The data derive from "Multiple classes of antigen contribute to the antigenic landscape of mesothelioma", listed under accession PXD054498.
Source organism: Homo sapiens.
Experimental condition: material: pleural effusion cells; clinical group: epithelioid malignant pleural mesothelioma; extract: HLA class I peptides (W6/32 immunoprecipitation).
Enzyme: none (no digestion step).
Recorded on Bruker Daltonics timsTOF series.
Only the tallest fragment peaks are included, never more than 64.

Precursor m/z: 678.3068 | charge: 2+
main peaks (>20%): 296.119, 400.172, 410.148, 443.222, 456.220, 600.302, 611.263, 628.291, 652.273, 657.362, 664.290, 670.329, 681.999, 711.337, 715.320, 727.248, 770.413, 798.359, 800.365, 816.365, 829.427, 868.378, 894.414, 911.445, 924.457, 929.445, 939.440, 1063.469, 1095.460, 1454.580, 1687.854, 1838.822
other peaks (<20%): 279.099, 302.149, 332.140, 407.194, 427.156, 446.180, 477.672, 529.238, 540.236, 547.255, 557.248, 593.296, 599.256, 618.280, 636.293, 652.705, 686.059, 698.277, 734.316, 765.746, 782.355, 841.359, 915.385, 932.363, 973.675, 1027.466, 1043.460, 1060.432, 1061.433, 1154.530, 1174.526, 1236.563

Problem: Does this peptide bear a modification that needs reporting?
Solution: No, nothing to report.

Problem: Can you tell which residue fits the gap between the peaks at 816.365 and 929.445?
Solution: Gap of 113.080 observed, consistent with residue mass 113.084 for leucine or isoleucine (L/I).

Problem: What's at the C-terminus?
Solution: Y, tyrosine.

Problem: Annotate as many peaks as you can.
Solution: 279.10 is y(2)-NH3, 296.12 is y(2), 427.16 is y(3), 540.24 is y(4), 557.25 is b(5), 611.26 is b(6)-NH3, 628.29 is b(6), 698.28 is b(7)-NH3, 715.32 is b(7), 798.36 is b(8)-H2O, 816.37 is b(8), 911.45 is b(9)-H2O, 929.45 is b(9), 1043.46 is b(10)-NH3, 1174.53 is b(11)

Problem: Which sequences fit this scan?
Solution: AEELNASTLMNY
Assignment confidence: secure
Could also be: -

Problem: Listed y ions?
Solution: y2, y3 and y4.